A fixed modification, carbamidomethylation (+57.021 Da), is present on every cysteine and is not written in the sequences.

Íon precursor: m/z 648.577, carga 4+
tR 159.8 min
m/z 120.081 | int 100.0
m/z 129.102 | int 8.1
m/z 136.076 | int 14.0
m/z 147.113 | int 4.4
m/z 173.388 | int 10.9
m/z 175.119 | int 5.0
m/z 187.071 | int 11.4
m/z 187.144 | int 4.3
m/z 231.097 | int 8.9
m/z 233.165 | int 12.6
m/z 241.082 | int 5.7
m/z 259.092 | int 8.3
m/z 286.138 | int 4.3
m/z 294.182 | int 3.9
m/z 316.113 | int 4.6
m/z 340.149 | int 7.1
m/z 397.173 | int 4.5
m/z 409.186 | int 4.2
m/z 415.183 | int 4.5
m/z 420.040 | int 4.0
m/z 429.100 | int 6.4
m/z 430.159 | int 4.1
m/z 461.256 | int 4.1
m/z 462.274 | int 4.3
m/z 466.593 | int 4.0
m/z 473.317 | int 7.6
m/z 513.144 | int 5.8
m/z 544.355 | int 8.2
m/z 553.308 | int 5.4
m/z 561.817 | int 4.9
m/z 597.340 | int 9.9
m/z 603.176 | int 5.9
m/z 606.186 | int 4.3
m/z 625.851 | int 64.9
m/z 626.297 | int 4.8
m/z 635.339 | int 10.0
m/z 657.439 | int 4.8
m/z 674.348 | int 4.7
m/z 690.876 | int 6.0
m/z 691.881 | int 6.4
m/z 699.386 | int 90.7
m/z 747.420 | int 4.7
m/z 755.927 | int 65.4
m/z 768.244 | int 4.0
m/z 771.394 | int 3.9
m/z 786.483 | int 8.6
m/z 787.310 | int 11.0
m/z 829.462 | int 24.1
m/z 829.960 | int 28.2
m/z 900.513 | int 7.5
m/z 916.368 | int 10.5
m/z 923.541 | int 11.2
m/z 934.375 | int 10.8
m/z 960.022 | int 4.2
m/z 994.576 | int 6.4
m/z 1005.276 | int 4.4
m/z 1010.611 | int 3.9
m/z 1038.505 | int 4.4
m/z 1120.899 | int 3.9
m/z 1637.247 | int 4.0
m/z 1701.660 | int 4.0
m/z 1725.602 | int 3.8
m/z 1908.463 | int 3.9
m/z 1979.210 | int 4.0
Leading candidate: EEVGEENFFLFGAQAHEIAGLRK - 0.99
PTMs: none; Molecular formula: C117H175N31O36; Monoisotopic mass: 2590.2816 Da; Explained intensity: 78%; Cleavages seen: 17 of 22; Observed mass: 2590.279 Da
Interpreted peaks: 147.113 [y1], 473.317 [y4], 544.355 [y5], 657.439 [y6], 786.483 [y7], 923.541 [y8], 462.274 [y8^2], 994.576 [y9], 561.817 [y10^2], 597.340 [y11^2], 625.851 [y12^2], 699.386 [y13^2], 466.593 [y13^3], 755.927 [y14^2], 829.462 [y15^2], 553.308 [y15^3], 960.022 [y17^2], 259.092 [b2], 415.183 [b4], 787.310 [b7], 934.375 [b8], 129.102 [y1-H2O], 690.876 [y13-NH3^2], 747.420 [y14-NH3^2], 241.082 [b2-H2O], 340.149 [b3-H2O], 397.173 [b4-H2O], 916.368 [b8-H2O], 231.097 [a2], 187.071 [internal-GE], 286.138 [internal-EVG], 316.113 [internal-GEE], 409.186 [internal-NFF], 430.159 [internal-GEEN], 120.081 [immonium F], 829.960 [y15^2 13C]

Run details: Conditions of this sample: organism: human gut microbiota; material: fecal microbes (stool). Proteolysis: trypsin. MS instrument: Orbitrap Fusion | fragmentation: HCD.